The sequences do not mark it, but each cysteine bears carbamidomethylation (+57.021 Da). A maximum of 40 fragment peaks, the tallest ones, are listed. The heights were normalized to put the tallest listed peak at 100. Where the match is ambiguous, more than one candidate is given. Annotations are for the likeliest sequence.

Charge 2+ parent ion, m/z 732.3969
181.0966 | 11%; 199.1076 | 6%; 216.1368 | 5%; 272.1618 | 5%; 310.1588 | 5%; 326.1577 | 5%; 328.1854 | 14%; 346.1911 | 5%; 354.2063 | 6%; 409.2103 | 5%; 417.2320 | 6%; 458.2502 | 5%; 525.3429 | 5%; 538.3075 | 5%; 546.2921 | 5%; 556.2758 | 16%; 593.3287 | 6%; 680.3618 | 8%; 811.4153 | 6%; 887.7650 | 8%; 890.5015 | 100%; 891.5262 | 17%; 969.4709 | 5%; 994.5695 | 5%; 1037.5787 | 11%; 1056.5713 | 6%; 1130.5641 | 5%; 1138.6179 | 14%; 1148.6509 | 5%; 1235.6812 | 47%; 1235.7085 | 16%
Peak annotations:
  593.3287 y_5
  680.3618 y_6
  890.5015 y_8
  1037.5787 y_9
  1138.6179 y_10
  1235.6812 y_11
  409.2103 b_4-H2O
  556.2758 b_5-H2O
  181.0966 PT-H2O internal
  199.1076 PT internal
Proposed sequence: DIPTFPLSSAFIR
Chance of being right: 0.90
Alternatives: none
Modified residues: none
Molecular formula: C69H106N16O19
Precursor error: -1.9 ppm
Explained intensity: 60%
Species: Mus musculus
Observed mass: 1462.779 Da
Order not shown by the fragments: D1-I2, P6-L7, S9-R13

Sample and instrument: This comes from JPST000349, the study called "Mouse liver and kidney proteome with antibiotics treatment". The sample was sourced from Mus musculus. The study asks how dysbiosis (altered gut flora, for example after antibiotic treatment) changes protein levels in mouse liver and kidney, focusing on drug-metabolizing enzymes and transporters relevant to pharmacokinetics. The enzyme used for digestion was trypsin. The mass spectrometer used for acquisition was TripleTOF 5600.